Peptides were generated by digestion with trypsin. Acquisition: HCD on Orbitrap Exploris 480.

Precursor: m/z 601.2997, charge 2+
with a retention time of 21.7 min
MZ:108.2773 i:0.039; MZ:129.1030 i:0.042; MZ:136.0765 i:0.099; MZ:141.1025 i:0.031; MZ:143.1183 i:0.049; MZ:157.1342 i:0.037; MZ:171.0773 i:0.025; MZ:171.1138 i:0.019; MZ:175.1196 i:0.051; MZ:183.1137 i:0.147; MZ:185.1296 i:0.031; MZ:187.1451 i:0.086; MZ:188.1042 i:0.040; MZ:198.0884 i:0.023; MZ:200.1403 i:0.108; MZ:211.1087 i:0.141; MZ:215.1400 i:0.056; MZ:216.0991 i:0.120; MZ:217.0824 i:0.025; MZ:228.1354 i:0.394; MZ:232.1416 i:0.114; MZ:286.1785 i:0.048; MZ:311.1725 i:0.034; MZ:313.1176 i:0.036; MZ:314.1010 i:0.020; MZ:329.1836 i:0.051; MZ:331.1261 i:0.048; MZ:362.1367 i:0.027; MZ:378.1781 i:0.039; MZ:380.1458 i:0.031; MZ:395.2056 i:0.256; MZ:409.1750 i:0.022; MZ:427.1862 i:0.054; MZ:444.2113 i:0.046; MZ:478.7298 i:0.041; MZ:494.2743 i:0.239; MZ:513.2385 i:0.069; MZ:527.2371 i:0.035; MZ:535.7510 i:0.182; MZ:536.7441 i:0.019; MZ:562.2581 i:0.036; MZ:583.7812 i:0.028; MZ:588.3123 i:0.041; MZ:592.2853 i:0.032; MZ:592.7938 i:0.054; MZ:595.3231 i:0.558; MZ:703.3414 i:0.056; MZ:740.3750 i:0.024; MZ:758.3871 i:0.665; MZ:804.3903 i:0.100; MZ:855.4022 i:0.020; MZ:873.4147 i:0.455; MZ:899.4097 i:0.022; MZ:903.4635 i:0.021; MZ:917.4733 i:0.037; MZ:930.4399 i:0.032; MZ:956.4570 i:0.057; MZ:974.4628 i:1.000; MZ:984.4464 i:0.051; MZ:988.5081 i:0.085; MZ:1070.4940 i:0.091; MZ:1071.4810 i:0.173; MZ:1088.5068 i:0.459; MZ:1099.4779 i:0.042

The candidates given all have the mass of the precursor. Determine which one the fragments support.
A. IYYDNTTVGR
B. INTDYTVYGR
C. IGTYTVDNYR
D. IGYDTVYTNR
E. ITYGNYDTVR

The peptide is INTDYTVYGR (B). Compare the matched b and y ions: 3 for A, 12 for B, 4 for C, 3 for D and 3 for E.

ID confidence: 99%
Fragment annotation:
175.1196	y(1)+
232.1416	y(2)+
395.2056	y(3)+
494.2743	y(4)+
595.3231	y(5)+
758.3871	y(6)+
873.4147	y(7)+
974.4628	y(8)+
1088.5068	y(9)+
228.1354	b(2)+
329.1836	b(3)+
444.2113	b(4)+
378.1781	y(3)-NH3+
740.3750	y(6)-H2O+
855.4022	y(7)-H2O+
956.4570	y(8)-H2O+
478.7298	y(8)-H2O++
1070.4940	y(9)-H2O+
1071.4810	y(9)-NH3+
535.7510	y(9)-H2O++
211.1087	b(2)-NH3+
311.1725	b(3)-H2O+
427.1862	b(4)-NH3+
200.1403	a(2)+
188.1042	int(NT-CO)
198.0884	int(NT-H2O)
216.0991	int(NT)
217.0824	int(TD)
313.1176	int(NTD-H2O)
331.1261	int(NTD)
362.1367	int(TDY-H2O)
380.1458	int(TDY)
136.0765	Imm-Y
Further peaks fit a co-eluting peptide: TLALTGEGVEGR, 2+, precursor 601.83. Ions: b(2)+ 215.1400, b(3)+ 286.1785, y(7)+ 703.3414, y(8)+ 804.3903, y(9)+ 917.4733, y(10)+ 988.5081